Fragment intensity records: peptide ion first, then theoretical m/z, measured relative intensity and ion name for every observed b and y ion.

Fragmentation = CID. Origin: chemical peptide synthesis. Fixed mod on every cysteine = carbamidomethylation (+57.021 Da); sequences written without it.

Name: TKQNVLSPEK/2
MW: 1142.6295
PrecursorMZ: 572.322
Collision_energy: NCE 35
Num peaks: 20
230.150 25 b2
276.155 6 y2
286.164 4 b5^2
287.166 2 y5^2
358.208 18 b3
373.208 82 y3
386.222 4 b7^2
460.240 89 y4
472.251 21 b4
499.269 23 b9^2
521.798 20 y9^2
573.324 1 y5
672.393 17 y6
684.404 61 b6
771.436 61 b7
786.436 54 y7
868.489 10 b8
914.494 100 y8
997.531 47 b9
1042.589 1 y9

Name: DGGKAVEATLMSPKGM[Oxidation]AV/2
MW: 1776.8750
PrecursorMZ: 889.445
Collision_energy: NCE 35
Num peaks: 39
336.159 1 y3
358.172 9 b4
393.180 3 y4
415.206 1 b9^2
429.209 14 b5
475.246 1 y9^2
521.275 14 y5
528.278 35 b6
537.268 2 b11^2
561.288 1 y11^2
580.784 4 b12^2
618.328 79 y6
629.311 5 b13^2
657.320 28 b7
675.344 3 y13^2
693.358 3 b14^2
705.360 100 y7
721.869 4 b15^2
728.357 25 b8
774.910 17 y15^2
795.387 19 b16^2
803.421 7 y16^2
829.405 25 b9
830.905 37 b17^2
831.931 88 y17^2
836.400 64 y8
942.489 39 b10
949.485 40 y9
1050.532 33 y10
1073.530 73 b11
1121.569 40 y11
1160.562 63 b12
1250.612 49 y12
1257.614 2 b13
1349.680 24 y13
1385.709 10 b14
1420.717 22 y14
1442.731 2 b15
1605.834 1 y16

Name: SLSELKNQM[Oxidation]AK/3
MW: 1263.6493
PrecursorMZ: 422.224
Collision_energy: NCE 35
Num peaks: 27
147.113 1 y1
183.096 1 y3^2
201.123 10 b2
218.150 1 y2
247.126 1 y4^2
288.155 1 b3
304.147 1 y5^2
329.692 1 b6^2
365.185 1 y3
368.195 1 y6^2
386.714 1 b7^2
417.198 1 b4
424.737 1 y7^2
450.743 1 b8^2
489.258 2 y8^2
493.244 1 y4
524.261 8 b9^2
530.282 1 b5
532.774 100 y9^2
559.779 1 b10^2
589.316 2 y10^2
607.287 1 y5
658.377 1 b6
735.382 1 y6
772.420 1 b7
848.466 1 y7
900.479 1 b8

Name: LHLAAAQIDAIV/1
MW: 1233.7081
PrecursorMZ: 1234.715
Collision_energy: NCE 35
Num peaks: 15
364.234 1 b3
435.271 1 b4
506.309 2 b5
577.346 3 b6
658.377 1 y6
705.404 6 b7
729.414 1 y7
800.451 1 y8
818.488 12 b8
871.488 1 y9
933.515 9 b9
984.572 1 y10
1004.552 32 b10
1117.636 100 b11
1121.631 1 y11

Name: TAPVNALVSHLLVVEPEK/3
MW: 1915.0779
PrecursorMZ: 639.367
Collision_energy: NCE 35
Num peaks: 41
270.145 1 b3
276.155 1 y2
350.697 1 y6^2
369.213 1 b4
373.208 1 y3
407.239 1 y7^2
463.781 1 y8^2
483.256 1 b5
495.772 1 b10^2
502.251 2 y4
532.311 1 y9^2
552.314 2 b11^2
554.293 1 b6
575.827 2 y10^2
601.319 4 y5
608.856 5 b12^2
625.361 1 y11^2
658.390 2 b13^2
667.377 1 b7
681.903 2 y12^2
700.388 7 y6
707.924 1 b14^2
717.422 1 y13^2
766.446 1 b8
772.446 1 b15^2
774.443 6 y14^2
813.472 2 y7
820.972 1 b16^2
823.977 3 y15^2
853.478 1 b9
872.504 100 y16^2
885.493 1 b17^2
908.022 1 y17^2
926.556 1 y8
990.537 1 b10
1063.615 1 y9
1103.621 1 b11
1216.705 1 b12
1249.715 1 y11
1315.773 1 b13
1543.884 1 b15

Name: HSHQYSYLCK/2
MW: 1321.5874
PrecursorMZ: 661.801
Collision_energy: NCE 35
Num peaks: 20
225.098 30 b2
307.143 19 y2
327.143 3 b5^2
420.228 8 y3
452.191 1 b7^2
490.216 8 b4
508.733 11 b8^2
549.755 34 y8^2
583.291 12 y4
588.748 15 b9^2
593.271 59 y9^2
670.323 8 y5
740.311 4 b6
833.386 21 y6
903.374 9 b7
961.445 43 y7
1016.458 26 b8
1098.504 100 y8
1176.489 12 b9
1185.536 13 y9

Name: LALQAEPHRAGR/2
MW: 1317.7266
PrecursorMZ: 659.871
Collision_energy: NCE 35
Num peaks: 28
185.128 1 b2
232.140 5 y2
298.213 6 b3
303.178 21 y3
347.199 37 y6^2
411.720 2 y7^2
426.271 10 b4
430.735 1 b8^2
447.239 10 y8^2
459.279 6 y4
497.308 14 b5
511.268 16 y9^2
544.304 3 b10^2
567.810 23 y10^2
596.338 5 y5
603.329 16 y11^2
626.351 18 b6
693.390 100 y6
723.404 1 b7
822.433 7 y7
860.462 8 b8
893.470 54 y8
1016.564 18 b9
1021.529 4 y9
1087.601 4 b10
1134.613 1 y10
1144.622 27 b11
1205.650 1 y11

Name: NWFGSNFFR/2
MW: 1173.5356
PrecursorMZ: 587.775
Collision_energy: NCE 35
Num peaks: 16
175.119 1 y1
301.130 35 b2
322.187 5 y2
437.714 1 y7^2
448.198 25 b3
469.256 3 y3
505.219 3 b4
530.754 7 y8^2
583.299 2 y4
670.331 6 y5
706.294 1 b6
727.352 46 y6
853.363 2 b7
874.421 100 y7
1000.431 2 b8
1060.500 1 y8